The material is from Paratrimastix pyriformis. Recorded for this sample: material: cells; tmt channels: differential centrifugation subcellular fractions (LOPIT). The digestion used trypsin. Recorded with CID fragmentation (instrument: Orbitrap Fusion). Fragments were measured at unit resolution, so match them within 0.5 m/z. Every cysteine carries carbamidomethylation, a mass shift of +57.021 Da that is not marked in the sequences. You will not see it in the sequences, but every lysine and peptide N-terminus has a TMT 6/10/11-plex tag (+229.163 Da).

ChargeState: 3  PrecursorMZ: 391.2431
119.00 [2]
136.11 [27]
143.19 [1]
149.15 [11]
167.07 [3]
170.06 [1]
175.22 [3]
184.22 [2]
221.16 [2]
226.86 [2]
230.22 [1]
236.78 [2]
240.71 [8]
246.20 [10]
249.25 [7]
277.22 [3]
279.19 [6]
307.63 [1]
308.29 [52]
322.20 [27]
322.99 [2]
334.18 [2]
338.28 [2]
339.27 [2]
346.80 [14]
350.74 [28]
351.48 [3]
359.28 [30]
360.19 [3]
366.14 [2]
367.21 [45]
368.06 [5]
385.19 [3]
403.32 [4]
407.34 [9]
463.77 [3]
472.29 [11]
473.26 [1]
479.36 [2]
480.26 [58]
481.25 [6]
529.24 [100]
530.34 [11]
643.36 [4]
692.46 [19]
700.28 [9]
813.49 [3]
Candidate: HLYGLLAR, 99%
PTMs: only the fixed ones | Precursor error: -0.1 ppm | Matched intensity: 80% | Bonds covered: 7 of 7 | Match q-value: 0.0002 | Order not shown by the fragments: none
Peak identities: y5 529.24, b2 480.26, b1 367.21, y3 359.28, b4++ 350.74, Imm-Y 136.11, b3++ 322.20, y6 692.46, y6++ 346.80, y4 472.29, y5 isotope 530.34, y2 246.20, b5++ 407.34, b4 700.28, b2++ 240.71, b2 isotope 481.25, b1 isotope 368.06, y7++ 403.32, b3 643.36, b6++ 463.77, b5 813.49, y1 175.22, y3 isotope 360.19, y4 isotope 473.26